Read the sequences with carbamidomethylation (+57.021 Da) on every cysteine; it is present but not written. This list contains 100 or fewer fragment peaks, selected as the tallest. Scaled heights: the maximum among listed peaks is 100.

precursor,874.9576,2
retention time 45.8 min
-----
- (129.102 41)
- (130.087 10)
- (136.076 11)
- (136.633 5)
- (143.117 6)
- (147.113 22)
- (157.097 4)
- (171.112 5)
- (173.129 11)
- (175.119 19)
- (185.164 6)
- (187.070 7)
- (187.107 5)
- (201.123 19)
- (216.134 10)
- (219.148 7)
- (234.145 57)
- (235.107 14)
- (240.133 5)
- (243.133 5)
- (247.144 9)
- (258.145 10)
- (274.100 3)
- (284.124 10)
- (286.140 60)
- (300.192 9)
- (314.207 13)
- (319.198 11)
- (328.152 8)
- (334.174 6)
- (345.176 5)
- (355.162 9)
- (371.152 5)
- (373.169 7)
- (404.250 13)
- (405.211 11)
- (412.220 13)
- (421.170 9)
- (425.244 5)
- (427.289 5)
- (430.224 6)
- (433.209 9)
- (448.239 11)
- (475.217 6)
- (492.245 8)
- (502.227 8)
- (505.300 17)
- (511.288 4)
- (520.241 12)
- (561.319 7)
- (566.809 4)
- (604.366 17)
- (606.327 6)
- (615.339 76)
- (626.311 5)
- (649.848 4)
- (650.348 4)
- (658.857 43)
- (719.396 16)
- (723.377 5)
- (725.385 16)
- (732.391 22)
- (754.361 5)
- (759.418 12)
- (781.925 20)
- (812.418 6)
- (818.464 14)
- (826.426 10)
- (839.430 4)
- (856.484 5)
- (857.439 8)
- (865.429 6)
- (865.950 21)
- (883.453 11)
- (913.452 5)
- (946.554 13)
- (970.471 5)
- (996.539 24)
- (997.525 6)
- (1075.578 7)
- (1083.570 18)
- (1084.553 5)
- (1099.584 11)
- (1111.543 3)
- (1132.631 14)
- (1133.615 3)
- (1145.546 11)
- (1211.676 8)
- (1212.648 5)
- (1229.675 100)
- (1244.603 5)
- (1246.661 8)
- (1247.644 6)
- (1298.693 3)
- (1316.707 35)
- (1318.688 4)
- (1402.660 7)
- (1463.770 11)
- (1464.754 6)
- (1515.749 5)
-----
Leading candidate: ADVFSPGEKVDVTGISK, 99%
Modifications: none
Calculated mass: 1747.8992 Da
Error: +0.8 ppm
Matched intensity: 71%
Bond coverage: 14 of 16
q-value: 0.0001
Source protein: Large ribosomal subunit protein uL3 (rplC, Q2RFP7)
Protein's organism: Moorella thermoacetica
Measured neutral mass: 1747.901 Da
Peaks accounted for: 129.102 is y1-H2O, 130.087 is y1-NH3, 143.117 is int(GI-CO), 147.113 is y1, 171.112 is int(GI), 173.129 is int(VT-CO), 187.070 is b2, 201.123 is int(VT), 216.134 is y2-H2O, 219.148 is int(VF-CO), 234.145 is y2, 235.107 is int(FS), 247.144 is int(VF), 258.145 is a3, 284.124 is int(PGE), 286.140 is b3, 334.174 is int(VFS), 373.169 is int(DVTG), 404.250 is y4, 405.211 is a4, 412.220 is int(PGEK), 433.209 is b4, 492.245 is a5, 502.227 is b5-H2O, 505.300 is y5, 511.288 is int(PGEKV), 520.241 is b5, 566.809 is y11^2, 604.366 is y6, 606.327 is y12-H2O^2, 615.339 is y12^2, 626.311 is int(PGEKVD), 649.848 is y13-H2O^2, 650.348 is y13-NH3^2, 658.857 is y13^2, 719.396 is y7, 723.377 is y14-H2O^2, 732.391 is y14^2, 781.925 is y15^2, 818.464 is y8, 839.430 is y16^2, 865.950 is p-H2O^2, 913.452 is b9-H2O, 946.554 is y9, 1132.631 is y11, 1145.546 is b11, 1211.676 is y12-H2O, 1212.648 is y12-NH3, 1229.675 is y12, 1244.603 is b12, 1298.693 is y13-H2O, 1316.707 is y13, 1463.770 is y14, 1515.749 is b15

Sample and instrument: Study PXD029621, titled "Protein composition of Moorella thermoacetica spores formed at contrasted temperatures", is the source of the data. Material from Moorella thermoacetica ATCC 39073 was analysed. Peptides were produced with trypsin as the protease. Acquisition: HCD on Exactive Plus.